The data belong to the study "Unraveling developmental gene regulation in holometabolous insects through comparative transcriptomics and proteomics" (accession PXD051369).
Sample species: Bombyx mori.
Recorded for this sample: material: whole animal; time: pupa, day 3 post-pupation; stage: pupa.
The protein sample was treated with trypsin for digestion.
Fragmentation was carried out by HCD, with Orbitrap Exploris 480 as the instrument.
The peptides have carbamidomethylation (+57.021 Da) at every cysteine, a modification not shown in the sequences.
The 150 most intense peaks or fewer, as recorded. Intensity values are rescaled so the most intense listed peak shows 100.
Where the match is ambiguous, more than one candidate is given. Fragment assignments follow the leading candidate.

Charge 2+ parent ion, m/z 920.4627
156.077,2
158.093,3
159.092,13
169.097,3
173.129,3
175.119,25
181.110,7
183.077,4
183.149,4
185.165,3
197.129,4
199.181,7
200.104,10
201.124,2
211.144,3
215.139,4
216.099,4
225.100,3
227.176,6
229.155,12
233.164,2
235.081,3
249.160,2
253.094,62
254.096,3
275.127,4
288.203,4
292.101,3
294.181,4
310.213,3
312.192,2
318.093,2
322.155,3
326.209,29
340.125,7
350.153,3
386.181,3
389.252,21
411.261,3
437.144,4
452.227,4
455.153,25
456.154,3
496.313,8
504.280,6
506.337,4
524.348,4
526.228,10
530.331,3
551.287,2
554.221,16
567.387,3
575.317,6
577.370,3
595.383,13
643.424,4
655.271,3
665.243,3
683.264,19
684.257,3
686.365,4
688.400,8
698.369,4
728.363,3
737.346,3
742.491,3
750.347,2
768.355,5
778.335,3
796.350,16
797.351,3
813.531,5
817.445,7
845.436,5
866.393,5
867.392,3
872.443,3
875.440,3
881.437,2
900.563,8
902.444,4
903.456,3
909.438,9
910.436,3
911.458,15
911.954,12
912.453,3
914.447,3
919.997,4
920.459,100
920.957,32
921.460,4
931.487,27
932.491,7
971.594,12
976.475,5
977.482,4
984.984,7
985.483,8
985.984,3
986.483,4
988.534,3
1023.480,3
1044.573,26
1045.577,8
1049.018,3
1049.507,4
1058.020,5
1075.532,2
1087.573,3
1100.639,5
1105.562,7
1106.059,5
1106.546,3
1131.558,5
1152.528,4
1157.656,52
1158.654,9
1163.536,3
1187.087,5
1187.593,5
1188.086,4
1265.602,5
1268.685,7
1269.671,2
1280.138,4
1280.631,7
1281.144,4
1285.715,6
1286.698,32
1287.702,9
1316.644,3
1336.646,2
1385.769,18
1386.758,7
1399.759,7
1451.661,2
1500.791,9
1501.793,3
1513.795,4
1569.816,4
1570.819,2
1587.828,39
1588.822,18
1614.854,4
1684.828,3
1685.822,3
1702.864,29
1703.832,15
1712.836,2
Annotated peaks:
| m/z | ion |
|---|---|
| 158.093 | y_1-NH3 |
| 175.119 | y_1 |
| 197.129 | int(TL-H2O) |
| 199.181 | int(LL-CO) |
| 215.139 | int(TL) |
| 225.100 | a_2 |
| 227.176 | int(LL) |
| 235.081 | b_2-H2O |
| 253.094 | b_2 |
| 254.096 | b_2 M+1 |
| 288.203 | y_2 |
| 318.093 | int(DSD) |
| 340.125 | b_3 |
| 389.252 | y_3 |
| 437.144 | b_4-H2O |
| 455.153 | b_4 |
| 456.154 | b_4 M+1 |
| 504.280 | y_4 |
| 526.228 | a_5 |
| 554.221 | b_5 |
| 575.317 | y_5 |
| 655.271 | a_6 |
| 683.264 | b_6 |
| 688.400 | y_6 |
| 768.355 | b_14-NH3^2 |
| 778.335 | b_7-H2O |
| 796.350 | b_7 |
| 797.351 | b_7 M+1 |
| 817.445 | y_7 |
| 881.437 | a_8 |
| 909.438 | b_8 |
| 910.436 | b_8 M+1 |
| 911.458 | prec-H2O^2 |
| 911.954 | prec-H2O^2 M+1 |
| 912.453 | prec-H2O^2 M+2 |
| 920.459 | prec^2 |
| 920.957 | prec^2 M+1 |
| 921.460 | prec^2 M+2 |
| 931.487 | y_8 |
| 932.491 | y_8 M+1 |
| 1023.480 | b_9 |
| 1044.573 | y_9 |
| 1045.577 | y_9 M+1 |
| 1152.528 | b_10 |
| 1157.656 | y_10 |
| 1158.654 | y_10 M+1 |
| 1265.602 | b_11 |
| 1268.685 | y_11-H2O |
| 1269.671 | y_11-NH3 |
| 1286.698 | y_11 |
| 1287.702 | y_11 M+1 |
| 1336.646 | b_12 |
| 1385.769 | y_12 |
| 1451.661 | b_13 |
| 1500.791 | y_13 |
| 1501.793 | y_13 M+1 |
| 1569.816 | y_14-H2O |
| 1570.819 | y_14-H2O M+1 |
| 1587.828 | y_14 |
| 1588.822 | y_14 M+1 |
| 1685.822 | y_15-NH3 |
| 1702.864 | y_15 |
Possible peptides:
- HDSDVELLNELADTLR - 99%
Mods: none
Mass error: +5.3 ppm
Intensity explained: 65%
Backbone bonds with an ion: 15 of 15
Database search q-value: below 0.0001
Precursor neutral mass: 1838.911 Da
Order not shown by the fragments: none